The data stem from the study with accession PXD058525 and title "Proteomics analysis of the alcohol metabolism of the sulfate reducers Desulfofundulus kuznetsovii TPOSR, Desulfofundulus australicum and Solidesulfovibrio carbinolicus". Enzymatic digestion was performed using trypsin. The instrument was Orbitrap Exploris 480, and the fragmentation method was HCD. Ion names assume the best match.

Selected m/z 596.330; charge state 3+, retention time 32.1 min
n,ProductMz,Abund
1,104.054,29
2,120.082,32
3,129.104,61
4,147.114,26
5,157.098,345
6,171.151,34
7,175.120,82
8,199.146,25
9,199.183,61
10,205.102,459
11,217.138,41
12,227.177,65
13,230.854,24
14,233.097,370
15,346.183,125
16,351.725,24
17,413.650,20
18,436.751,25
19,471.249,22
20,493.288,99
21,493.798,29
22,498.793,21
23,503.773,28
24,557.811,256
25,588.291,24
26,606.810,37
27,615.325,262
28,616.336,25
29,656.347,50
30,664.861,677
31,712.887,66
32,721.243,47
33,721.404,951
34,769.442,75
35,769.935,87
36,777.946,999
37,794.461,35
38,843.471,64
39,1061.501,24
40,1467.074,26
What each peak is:
104.054,M immonium
175.120,y1
199.183,internal IL-CO
205.102,a2
227.177,internal IL
233.097,b2
346.183,b3
436.751,y7^2+
493.288,y8^2+
557.811,y9^2+
606.810,y10-NH3^2+
615.325,y10^2+
656.347,y11-NH3^2+
664.861,y11^2+
712.887,y12-NH3^2+
721.404,y12^2+
769.442,y13-NH3^2+
777.946,y13^2+
843.471,y14^2+
Top hit: TMILVDELGHYALRR - 0.99
Modifications: none
Monoisotopic mass: 1785.9560 Da
Intensity explained: 83%
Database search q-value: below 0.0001
Protein: ImmA/IrrE family metallo-endopeptidase (C3Y92_06735, A0A4P6HIQ0)
Location: 53-67